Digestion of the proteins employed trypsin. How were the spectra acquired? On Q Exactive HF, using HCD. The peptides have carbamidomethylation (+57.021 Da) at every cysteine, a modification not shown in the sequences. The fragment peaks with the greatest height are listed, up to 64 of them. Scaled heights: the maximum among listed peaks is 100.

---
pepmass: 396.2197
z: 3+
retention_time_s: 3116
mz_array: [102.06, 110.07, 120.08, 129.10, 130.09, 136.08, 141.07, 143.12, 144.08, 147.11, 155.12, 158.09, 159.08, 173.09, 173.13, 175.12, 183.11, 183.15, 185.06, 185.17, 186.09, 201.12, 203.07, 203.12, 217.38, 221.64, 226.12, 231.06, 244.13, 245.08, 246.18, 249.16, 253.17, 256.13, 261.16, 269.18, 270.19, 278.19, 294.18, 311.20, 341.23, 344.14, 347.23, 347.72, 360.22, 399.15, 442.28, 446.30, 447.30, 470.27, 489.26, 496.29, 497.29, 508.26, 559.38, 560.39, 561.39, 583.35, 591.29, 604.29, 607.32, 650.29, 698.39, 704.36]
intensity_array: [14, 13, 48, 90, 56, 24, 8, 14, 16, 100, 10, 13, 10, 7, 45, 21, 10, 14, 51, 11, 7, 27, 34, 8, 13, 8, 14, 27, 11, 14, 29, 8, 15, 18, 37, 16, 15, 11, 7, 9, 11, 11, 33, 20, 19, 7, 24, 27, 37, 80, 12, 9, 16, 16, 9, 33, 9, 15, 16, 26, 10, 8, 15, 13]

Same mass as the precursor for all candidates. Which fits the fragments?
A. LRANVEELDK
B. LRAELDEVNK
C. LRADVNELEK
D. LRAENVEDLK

B fits best. Count the b and y ions that match: 3 for A, 10 for B, 3 for C and 4 for D.

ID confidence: 0.99
Identified fragments:
ion	m/z
y1	147.11
y2	261.16
y3	360.22
y4	489.26
y5	604.29
b2	270.19
b3	341.23
b4	470.27
b5	583.35
b6	698.39
y1-H2O	129.10
y1-NH3	130.09
y2-NH3	244.13
b2-NH3	253.17
a4	442.28
int DEV	344.14
immonium E	102.06